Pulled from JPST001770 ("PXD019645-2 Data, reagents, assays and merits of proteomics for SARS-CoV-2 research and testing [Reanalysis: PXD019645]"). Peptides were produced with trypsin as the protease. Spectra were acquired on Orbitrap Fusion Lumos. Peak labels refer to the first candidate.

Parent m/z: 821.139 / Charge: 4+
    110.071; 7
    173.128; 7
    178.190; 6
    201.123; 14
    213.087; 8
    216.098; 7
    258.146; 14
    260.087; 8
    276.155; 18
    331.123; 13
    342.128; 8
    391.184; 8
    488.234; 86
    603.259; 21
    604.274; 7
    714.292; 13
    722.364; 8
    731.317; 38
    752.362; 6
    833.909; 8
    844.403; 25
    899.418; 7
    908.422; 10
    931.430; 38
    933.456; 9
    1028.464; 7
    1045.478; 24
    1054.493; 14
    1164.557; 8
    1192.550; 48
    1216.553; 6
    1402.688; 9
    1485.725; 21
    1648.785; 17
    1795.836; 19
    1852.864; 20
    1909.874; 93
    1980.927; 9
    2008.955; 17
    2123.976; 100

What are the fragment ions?
y2 +EK	276.155
y3 +D	391.184
y4 +P	488.234
y5 +D	603.259
y6 +Q	731.317
y7 +I	844.403
y8 +S	931.430
y9 +N	1045.478
b3 +GSD	260.087
b4 +A	331.123
b10	908.422
b12 +FH	1192.550
b14 +PL	1402.688
b15(2+) +T	752.362
b16(2+) +Y	833.909
b17 +E	1795.836
b18 +G	1852.864
b19 +G	1909.874
b20 +V	2008.955
b21 +D	2123.976
y2-18	258.146
y6-17	714.292
y9-17	1028.464
b15-18	1485.725
b16-18	1648.785
a12	1164.557
SI-28 internal	173.128
SI internal	201.123
DP internal	213.087
PDE internal	342.128
imm(H)	110.071

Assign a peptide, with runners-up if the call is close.
1. GSDAVGAHNVFHPLTYEGGVDLNSIQDPDEK [0.99]

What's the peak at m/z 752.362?
Ion b15(2+) is the peak at m/z 752.362: the first 15 residues (GSDAVGAHNVFHPLT), charge 2+.

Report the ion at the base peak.
The ion observed at m/z 2123.976 is b21. It represents the first 21 residues (GSDAVGAHNVFHPLTYEGGVD), charge 1+.